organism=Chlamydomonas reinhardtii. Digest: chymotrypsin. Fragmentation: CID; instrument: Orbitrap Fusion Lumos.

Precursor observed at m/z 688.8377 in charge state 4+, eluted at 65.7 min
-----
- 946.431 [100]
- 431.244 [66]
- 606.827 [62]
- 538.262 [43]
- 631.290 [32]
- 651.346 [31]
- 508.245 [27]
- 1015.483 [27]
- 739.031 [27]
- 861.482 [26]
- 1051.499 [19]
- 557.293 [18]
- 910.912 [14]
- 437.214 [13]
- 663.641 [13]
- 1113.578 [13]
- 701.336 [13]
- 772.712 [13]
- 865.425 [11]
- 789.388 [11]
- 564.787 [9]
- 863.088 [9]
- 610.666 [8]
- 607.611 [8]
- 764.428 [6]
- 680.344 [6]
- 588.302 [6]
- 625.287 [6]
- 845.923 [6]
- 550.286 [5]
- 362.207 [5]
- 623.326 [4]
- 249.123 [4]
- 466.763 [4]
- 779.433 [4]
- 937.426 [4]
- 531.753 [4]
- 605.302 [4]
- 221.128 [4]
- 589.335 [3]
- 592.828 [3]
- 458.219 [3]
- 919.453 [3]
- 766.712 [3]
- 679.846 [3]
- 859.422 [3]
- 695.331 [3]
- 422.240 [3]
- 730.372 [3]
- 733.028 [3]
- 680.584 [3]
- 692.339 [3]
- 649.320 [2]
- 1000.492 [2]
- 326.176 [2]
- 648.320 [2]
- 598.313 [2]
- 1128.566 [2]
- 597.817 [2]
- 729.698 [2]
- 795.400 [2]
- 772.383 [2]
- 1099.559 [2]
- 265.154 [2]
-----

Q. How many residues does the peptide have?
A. Residues: 23.

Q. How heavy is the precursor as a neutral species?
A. Applying (m/z − 1.00728) × 4 yields 2751.322 Da.

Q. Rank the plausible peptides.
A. GTPRPNEYFTEDRQEAPLITDRF (99%)

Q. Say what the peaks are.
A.
ion	m/z
int(FT-CO)	221.128
int(FT)	249.123
y(5)++	326.176
y(7)-H2O++	422.240
y(7)++	431.244
y(3)	437.214
b(8)++	458.219
y(8)++	466.763
b(9)++	531.753
y(4)	538.262
b(15)+++	607.611
b(6)	623.326
b(16)+++	631.290
y(21)++++	649.320
y(5)	651.346
b(17)+++	663.641
b(18)+++	701.336
b(19)+++	739.031
y(6)	764.428
b(20)+++	772.712
y(13)++	795.400
y(14)++	845.923
y(7)	861.482
b(22)+++	863.088
y(21)+++	865.425
b(15)++	910.912
y(15)++	919.453
b(16)-H2O++	937.426
b(16)++	946.431
b(18)++	1051.499